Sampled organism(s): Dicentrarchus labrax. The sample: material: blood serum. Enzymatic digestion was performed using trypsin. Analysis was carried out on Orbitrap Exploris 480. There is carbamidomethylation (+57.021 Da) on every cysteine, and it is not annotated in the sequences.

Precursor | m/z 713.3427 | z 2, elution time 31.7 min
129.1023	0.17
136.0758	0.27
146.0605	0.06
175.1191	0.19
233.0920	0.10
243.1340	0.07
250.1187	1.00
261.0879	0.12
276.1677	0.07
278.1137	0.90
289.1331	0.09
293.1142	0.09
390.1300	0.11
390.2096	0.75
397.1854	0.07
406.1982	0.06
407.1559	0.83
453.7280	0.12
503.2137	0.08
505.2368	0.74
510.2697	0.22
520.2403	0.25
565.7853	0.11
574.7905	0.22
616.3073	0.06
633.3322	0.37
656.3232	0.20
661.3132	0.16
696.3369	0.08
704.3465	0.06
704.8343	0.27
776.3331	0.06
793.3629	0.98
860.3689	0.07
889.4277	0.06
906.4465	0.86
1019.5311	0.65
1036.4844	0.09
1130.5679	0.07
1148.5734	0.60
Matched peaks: y1 +R at 175.12 | y2 +T at 276.17 | y3 +N at 390.21 | y4 +D at 505.24 | y6 2+ +CK at 397.19 | y7 +L at 906.45 | y7 2+ at 453.73 | y8 +L at 1019.53 | y8 2+ at 510.27 | y9 +E at 1148.57 | y9 2+ at 574.79 | y10 2+ +Y at 656.32 | b2 +NY at 278.11 | b3 +E at 407.16 | b4 +L at 520.24 | b6 +LC at 793.36 | b8 +KD at 1036.48 | y7-NH3 at 889.43 | y9-H2O at 1130.57 | y9-H2O 2+ at 565.79 | b2-NH3 at 261.09 | b3-NH3 at 390.13 | b4-NH3 at 503.21 | b6-NH3 at 776.33 | a2 at 250.12 | precursor-NH3 2+ at 704.83 | internal EL at 243.13 | internal CK at 289.13 | internal YE at 293.11 | internal YEL at 406.20 | Imm-Y at 136.08
Possible identities:
  NYELLCKDNTR, 99%
Modifications: only the fixed ones
Precursor error: -0.7 ppm
Share of listed intensity explained: 90%
Bonds covered: 10 of 10
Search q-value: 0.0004
Neutral mass: 1424.671 Da